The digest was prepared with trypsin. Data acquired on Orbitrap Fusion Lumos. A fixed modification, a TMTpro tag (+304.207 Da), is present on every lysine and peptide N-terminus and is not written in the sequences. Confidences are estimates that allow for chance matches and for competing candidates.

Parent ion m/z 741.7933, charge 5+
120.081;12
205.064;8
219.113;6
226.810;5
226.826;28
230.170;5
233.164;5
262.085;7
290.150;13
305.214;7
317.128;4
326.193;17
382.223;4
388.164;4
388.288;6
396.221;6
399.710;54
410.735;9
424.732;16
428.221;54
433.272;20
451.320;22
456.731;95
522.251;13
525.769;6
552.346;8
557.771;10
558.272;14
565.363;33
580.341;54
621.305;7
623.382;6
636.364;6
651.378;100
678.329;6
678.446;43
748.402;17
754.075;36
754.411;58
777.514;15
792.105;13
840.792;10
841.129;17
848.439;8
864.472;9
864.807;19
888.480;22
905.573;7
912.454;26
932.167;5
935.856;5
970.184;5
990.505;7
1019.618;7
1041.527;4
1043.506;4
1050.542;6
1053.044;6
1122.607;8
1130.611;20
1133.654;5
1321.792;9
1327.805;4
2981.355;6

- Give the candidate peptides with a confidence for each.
  1. GAFAM(ox)GGMAAFIPSKDEEHNNQVLNK (99%)

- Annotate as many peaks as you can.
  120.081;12 [immonium F]
205.064;8 [internal M(ox)G]
219.113;6 [internal AF]
226.810;5 [none]
226.826;28 [none]
230.170;5 [none]
233.164;5 [none]
262.085;7 [internal M(ox)GG]
290.150;13 [internal AFA]
305.214;7 [tag ion]
317.128;4 [internal GGMA]
326.193;17 [none]
382.223;4 [none]
388.164;4 [none]
388.288;6 [none]
396.221;6 [none]
399.710;54 [none]
410.735;9 [none]
424.732;16 [none]
428.221;54 [none]
433.272;20 [b(2)]
451.320;22 [y(1)]
456.731;95 [none]
522.251;13 [none]
525.769;6 [none]
552.346;8 [a(3)]
557.771;10 [none]
558.272;14 [none]
565.363;33 [y(2)]
580.341;54 [b(3)]
621.305;7 [none]
623.382;6 [a(4)]
636.364;6 [none]
651.378;100 [b(4)]
678.329;6 [none]
678.446;43 [y(3)]
748.402;17 [none]
754.075;36 [y(14)^3]
754.411;58 [y(14)^3 isotope]
777.514;15 [y(4)]
792.105;13 [none]
840.792;10 [y(16)^3]
841.129;17 [y(16)^3 isotope]
848.439;8 [none]
864.472;9 [y(17)^3]
864.807;19 [y(17)^3 isotope]
888.480;22 [none]
905.573;7 [y(5)]
912.454;26 [b(7)]
932.167;5 [none]
935.856;5 [none]
970.184;5 [none]
990.505;7 [internal PSKDEE]
1019.618;7 [y(6)]
1041.527;4 [none]
1043.506;4 [none]
1050.542;6 [b(9)-CH4SO]
1053.044;6 [none]
1122.607;8 [none]
1130.611;20 [y(14)^2]
1133.654;5 [y(7)]
1321.792;9 [none]
1327.805;4 [none]
2981.355;6 [none]

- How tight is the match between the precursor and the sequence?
  Since the calculated m/z is 741.7927, the error works out to +0.8 ppm.